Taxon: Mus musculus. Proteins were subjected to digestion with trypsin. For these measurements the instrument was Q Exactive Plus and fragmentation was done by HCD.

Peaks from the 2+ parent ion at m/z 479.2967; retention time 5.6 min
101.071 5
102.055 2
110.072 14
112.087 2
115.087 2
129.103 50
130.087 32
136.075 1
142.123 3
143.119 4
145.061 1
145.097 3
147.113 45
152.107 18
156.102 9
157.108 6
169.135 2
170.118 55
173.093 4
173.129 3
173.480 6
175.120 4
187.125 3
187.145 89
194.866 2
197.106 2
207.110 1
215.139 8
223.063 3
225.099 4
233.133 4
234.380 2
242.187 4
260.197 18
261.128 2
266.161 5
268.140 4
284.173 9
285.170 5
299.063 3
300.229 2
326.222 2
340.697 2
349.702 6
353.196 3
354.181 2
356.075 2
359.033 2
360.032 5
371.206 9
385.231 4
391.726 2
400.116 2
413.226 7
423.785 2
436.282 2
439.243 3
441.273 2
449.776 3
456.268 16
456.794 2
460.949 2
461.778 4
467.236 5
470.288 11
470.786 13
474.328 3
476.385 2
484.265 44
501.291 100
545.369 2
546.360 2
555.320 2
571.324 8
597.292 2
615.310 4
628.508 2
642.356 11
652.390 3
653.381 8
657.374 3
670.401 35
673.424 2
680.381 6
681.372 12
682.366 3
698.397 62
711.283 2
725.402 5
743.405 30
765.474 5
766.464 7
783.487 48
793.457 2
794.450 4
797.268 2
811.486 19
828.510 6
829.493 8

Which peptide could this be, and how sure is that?
RQQAK[+86.0368]LK [90%]

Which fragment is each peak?
101.07 is imm Q, 112.09 is imm R-NH3, 129.10 is y1-H2O, 130.09 is y1-NH3, 147.11 is y1, 242.19 is y2-H2O, 260.20 is y2, 268.14 is b2-NH3, 285.17 is b2, 340.70 is b5-H2O^2, 349.70 is b5^2, 385.23 is a3, 413.23 is b3, 456.27 is a4, 467.24 is b4-NH3, 470.29 is p-H2O^2, 470.79 is p-NH3^2, 474.33 is y3, 484.27 is b4, 545.37 is y4, 670.40 is a5, 673.42 is y5, 680.38 is b5-H2O, 681.37 is b5-NH3, 698.40 is b5, 783.49 is a6, 794.45 is b6-NH3, 811.49 is b6

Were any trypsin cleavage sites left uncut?
The peptide has 1, after R1.

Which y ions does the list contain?
y1, y2, y3, y4 and y5.